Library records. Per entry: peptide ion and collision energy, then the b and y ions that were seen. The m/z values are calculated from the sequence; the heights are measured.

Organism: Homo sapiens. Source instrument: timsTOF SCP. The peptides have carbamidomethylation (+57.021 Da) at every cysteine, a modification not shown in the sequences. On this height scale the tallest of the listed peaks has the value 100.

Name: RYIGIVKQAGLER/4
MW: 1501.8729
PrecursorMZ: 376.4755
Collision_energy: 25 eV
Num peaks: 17
304.162 67 y2
320.172 62 b2
337.185 28 y6^2
401.233 37 y7^2
417.246 31 y3
433.256 47 b3
450.767 22 y8^2
474.267 59 y4
479.795 30 b8^2
490.277 100 b4
545.304 60 y5
603.361 27 b5
673.363 47 y6
702.430 19 b6
801.458 45 y7
830.525 23 b7
900.526 16 y8

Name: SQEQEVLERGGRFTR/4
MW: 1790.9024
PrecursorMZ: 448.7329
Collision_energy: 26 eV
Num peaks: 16
216.098 38 b2
276.167 40 y2
345.140 32 b3
347.193 75 y6^2
423.235 58 y3
425.244 100 y7^2
489.765 33 y8^2
546.307 57 y9^2
550.273 32 b9^2
579.336 43 y4
595.841 55 y10^2
660.363 60 y11^2
685.345 78 b12^2
693.379 40 y6
724.392 28 y12^2
788.913 54 y13^2

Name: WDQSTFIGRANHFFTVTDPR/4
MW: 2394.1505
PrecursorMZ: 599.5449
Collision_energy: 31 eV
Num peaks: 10
272.172 100 y2
302.114 31 b2
488.246 31 y4
546.267 32 b9^2
560.283 40 y9^2
587.315 23 y5
688.362 26 y6
835.431 23 y7
889.460 46 y15^2
1162.564 24 b10

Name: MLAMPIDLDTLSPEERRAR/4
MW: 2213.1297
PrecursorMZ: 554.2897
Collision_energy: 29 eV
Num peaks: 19
245.132 50 b2
316.169 100 b3
344.204 85 y5^2
402.257 58 y3
447.209 40 b4
457.252 48 y7^2
500.768 94 y8^2
544.262 41 b5
558.358 27 y4
607.834 58 y10^2
657.346 70 b6
665.347 90 y11^2
687.401 37 y5
721.889 98 y12^2
779.403 66 y13^2
835.945 51 y14^2
884.471 73 y15^2
885.457 26 b8
913.496 29 y7

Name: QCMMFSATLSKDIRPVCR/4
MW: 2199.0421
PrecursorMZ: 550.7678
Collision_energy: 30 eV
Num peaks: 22
289.096 24 b2
335.150 26 y2
344.190 42 y5^2
400.732 100 y6^2
420.137 33 b3
434.218 31 y3
458.245 15 y7^2
522.293 27 y8^2
531.271 47 y4
551.177 21 b4
565.809 44 y9^2
622.351 78 y10^2
672.874 29 y11^2
687.372 48 y5
698.246 29 b5
708.393 37 y12^2
751.909 40 y13^2
785.278 15 b6
800.456 37 y6
825.443 52 y14^2
890.964 17 y15^2
915.483 19 y7

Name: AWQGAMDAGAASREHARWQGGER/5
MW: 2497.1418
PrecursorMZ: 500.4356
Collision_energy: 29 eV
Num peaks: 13
258.124 100 b2
361.183 83 y3
386.182 35 b3
418.204 77 y4
443.204 48 b4
480.244 71 y8^2
514.241 74 b5
546.263 54 y5
548.773 96 y9^2
613.295 83 y10^2
645.281 51 b6
732.342 74 y6
770.380 10 y13^2